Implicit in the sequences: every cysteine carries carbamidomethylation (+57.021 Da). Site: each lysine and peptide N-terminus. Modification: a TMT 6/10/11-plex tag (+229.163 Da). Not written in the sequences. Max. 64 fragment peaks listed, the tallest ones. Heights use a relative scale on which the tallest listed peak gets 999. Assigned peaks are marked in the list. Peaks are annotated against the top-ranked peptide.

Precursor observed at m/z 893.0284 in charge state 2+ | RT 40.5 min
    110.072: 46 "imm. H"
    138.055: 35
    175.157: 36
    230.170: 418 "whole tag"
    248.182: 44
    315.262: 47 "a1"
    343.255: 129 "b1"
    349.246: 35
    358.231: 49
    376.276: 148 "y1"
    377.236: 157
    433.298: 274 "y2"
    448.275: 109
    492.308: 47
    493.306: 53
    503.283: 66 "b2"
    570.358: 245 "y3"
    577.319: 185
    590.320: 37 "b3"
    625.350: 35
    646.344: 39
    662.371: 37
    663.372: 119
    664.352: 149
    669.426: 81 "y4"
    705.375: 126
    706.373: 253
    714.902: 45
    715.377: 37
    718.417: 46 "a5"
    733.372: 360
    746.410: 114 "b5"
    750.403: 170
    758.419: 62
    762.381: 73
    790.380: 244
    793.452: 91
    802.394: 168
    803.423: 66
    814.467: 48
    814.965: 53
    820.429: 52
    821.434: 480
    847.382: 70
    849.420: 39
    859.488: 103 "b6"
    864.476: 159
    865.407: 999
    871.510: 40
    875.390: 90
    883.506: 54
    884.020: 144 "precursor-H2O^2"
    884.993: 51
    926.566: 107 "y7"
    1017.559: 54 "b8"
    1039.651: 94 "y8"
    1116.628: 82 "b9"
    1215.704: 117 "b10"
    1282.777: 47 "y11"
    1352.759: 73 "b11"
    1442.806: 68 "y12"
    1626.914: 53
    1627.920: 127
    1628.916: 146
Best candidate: LCSGVLGTVVHGK (confident, 99%)
Modified residues: only the fixed ones
Calculated mass: 1784.0384 Da
Precursor error: +2.1 ppm
Intensity explained: 32%
Bonds covered: 10 of 12
Measured neutral mass: 1784.042 Da
Residues whose order the peaks leave open: G4-V5, G7-T8

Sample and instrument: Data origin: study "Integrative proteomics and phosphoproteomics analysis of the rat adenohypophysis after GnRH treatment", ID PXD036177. Species of origin: Rattus norvegicus. Sample conditions: material: adenohypophysis; multiplexed conditions: negative control and GnRH (gonadorelin) treated. Cleavage enzyme: trypsin. How were the spectra acquired? On Q Exactive HF, using HCD.